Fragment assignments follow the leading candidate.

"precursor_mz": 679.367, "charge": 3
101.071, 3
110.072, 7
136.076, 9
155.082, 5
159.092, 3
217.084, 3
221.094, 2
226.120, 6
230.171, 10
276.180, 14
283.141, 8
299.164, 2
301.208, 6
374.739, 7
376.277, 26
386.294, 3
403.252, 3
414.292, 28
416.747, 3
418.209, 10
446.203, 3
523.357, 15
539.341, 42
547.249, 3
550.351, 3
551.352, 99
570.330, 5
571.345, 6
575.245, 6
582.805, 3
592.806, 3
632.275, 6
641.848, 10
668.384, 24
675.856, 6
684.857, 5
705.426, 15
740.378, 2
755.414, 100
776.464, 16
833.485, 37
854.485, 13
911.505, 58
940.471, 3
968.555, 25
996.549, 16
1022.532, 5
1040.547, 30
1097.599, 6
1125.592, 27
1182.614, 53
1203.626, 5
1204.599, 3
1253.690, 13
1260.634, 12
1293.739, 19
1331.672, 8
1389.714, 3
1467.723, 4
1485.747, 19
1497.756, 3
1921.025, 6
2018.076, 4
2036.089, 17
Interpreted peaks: 376.28 y1 | 539.34 y2 | 668.38 y3 | 755.41 y4 | 854.49 y5 | 911.51 y6 | 1040.55 y7 | 1260.63 y9 | 1331.67 y10 | 1485.75 y12 | 301.21 b1 | 414.29 b2 | 551.35 b3 | 276.18 b3^2+ | 705.43 b5 | 776.46 b6 | 833.49 b7 | 996.55 b8 | 1125.59 b9 | 1182.61 b10 | 684.86 b12^2+ | 1497.76 b13 | 1022.53 y7-H2O | 1467.72 y12-H2O | 582.81 b10-H2O^2+ | 675.86 b12-H2O^2+ | 740.38 b13-H2O^2+ | 386.29 a2 | 523.36 a3 | 968.56 a8 | 1097.60 a9 | 2036.09 parent | 155.08 internal PG | 217.08 internal SE | 221.09 internal GY | 226.12 internal PGA | 283.14 internal PGAG | 446.20 internal PGAGY | 575.25 internal PGAGYE | 110.07 immonium H | 136.08 immonium Y | 230.17 intact tag
Matches: {"[TMT6plex]-AIHPGAGYEGVSEYK[TMT6plex]": "99%"}
PTMs: a TMT 6/10/11-plex tag on the N-terminus and a TMT 6/10/11-plex tag on K15 | Backbone bonds with an ion: 13 of 14 | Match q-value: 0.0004 | Precursor neutral mass: 2035.079 Da | Order taken from the database: P4-G5

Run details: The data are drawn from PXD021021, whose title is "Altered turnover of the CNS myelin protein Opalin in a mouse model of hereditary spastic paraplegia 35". Sample from Mus musculus. The sample: material: brain myelin; mixed conditions: wild type and FA2H knockout at 6, 13 and 17 months. Enzyme: trypsin. Acquired on LTQ Orbitrap Velos. Note that fragments of known charge are reported as if singly charged.